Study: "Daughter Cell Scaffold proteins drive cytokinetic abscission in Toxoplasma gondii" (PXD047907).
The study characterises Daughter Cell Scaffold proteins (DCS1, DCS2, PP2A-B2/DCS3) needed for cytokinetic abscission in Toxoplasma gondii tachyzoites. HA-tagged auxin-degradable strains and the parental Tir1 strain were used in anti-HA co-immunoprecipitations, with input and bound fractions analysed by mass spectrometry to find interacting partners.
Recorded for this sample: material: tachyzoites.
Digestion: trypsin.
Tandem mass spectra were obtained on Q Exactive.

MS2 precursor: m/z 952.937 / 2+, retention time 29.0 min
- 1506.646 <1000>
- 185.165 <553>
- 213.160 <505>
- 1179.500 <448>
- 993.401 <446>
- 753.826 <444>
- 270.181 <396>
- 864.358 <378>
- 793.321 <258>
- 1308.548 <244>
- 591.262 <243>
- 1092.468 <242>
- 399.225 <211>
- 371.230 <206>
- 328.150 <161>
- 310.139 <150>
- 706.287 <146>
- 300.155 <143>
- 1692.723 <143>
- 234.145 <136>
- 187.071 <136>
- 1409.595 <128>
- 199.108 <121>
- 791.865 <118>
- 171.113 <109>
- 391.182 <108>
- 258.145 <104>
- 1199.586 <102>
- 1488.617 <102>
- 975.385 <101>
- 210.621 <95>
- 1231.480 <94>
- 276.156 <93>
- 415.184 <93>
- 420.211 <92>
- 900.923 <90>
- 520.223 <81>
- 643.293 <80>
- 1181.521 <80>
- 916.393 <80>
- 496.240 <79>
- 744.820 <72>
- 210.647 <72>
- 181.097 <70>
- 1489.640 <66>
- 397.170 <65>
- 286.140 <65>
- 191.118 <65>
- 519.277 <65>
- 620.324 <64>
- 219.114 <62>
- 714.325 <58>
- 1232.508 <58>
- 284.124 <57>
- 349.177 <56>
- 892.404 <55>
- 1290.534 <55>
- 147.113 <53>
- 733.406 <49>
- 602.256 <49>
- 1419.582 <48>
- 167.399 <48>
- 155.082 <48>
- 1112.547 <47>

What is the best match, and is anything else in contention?
VLGEPTESVEASDAEDEK
Match confidence: near certain, 99%
Other contenders: nothing close

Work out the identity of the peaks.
{"147.113": "y1", "171.113": "internal LG", "181.097": "internal PT-H2O", "185.165": "a2", "187.071": "internal GE", "199.108": "internal PT", "213.160": "b2", "258.145": "y2-H2O", "270.181": "b3", "276.156": "y2", "284.124": "internal GEP", "300.155": "internal LGE", "310.139": "internal EPT-H2O", "328.150": "internal EPT", "371.230": "a4", "391.182": "y3", "399.225": "b4", "415.184": "internal PTES", "520.223": "y4", "591.262": "y5", "643.293": "internal PTESVE", "706.287": "y6", "744.820": "y14-H2O 2+", "753.826": "y14 2+", "793.321": "y7", "864.358": "y8", "975.385": "y9-H2O", "993.401": "y9", "1092.468": "y10", "1112.547": "b11", "1179.500": "y11", "1199.586": "b12", "1290.534": "y12-H2O", "1308.548": "y12", "1409.595": "y13", "1506.646": "y14", "1692.723": "y16"}

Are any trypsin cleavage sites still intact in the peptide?
None present.